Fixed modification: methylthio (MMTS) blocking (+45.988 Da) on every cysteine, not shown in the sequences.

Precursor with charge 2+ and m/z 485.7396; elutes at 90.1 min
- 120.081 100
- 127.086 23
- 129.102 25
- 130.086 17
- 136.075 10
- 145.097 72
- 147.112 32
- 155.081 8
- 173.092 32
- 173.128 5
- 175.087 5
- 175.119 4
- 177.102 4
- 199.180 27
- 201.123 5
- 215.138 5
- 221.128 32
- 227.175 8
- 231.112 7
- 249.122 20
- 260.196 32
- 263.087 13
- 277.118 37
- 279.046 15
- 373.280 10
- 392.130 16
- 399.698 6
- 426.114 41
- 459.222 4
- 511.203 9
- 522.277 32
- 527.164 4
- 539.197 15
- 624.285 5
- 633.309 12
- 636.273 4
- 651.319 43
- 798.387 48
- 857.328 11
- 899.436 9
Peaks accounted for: {"immonium F": 120.081, "y1-H2O": 129.102, "y1-NH3": 130.086, "a2": 145.097, "y1": 147.112, "b2-H2O": 155.081, "b2": 173.092, "int(LL-CO)": 199.180, "int(TF-CO)": 221.128, "int(LL)": 227.175, "int(TF-H2O)": 231.112, "int(TF)": 249.122, "y2": 260.196, "int(CL)": 263.087, "int(FE)": 277.118, "int(EC)": 279.046, "y3": 373.280, "int(ECL)": 392.130, "y6^2": 399.698, "int(FEC)": 426.114, "y4": 522.277, "int(TFEC)": 527.164, "int(FECL)": 539.197, "y5-H2O": 633.309, "y5": 651.319, "y6": 798.387, "y7": 899.436}
Call: ATFECLLK
Match confidence: 99%
Modified residues: only the fixed ones | Calculated mass: 969.4664 Da | Explained intensity: 88% | Bond coverage: 7 of 7 | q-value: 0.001 | Observed mass: 969.465 Da

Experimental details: Organism: Marchantia polymorpha. Enzyme: trypsin. The instrument was Orbitrap Exploris 480, and the fragmentation method was HCD.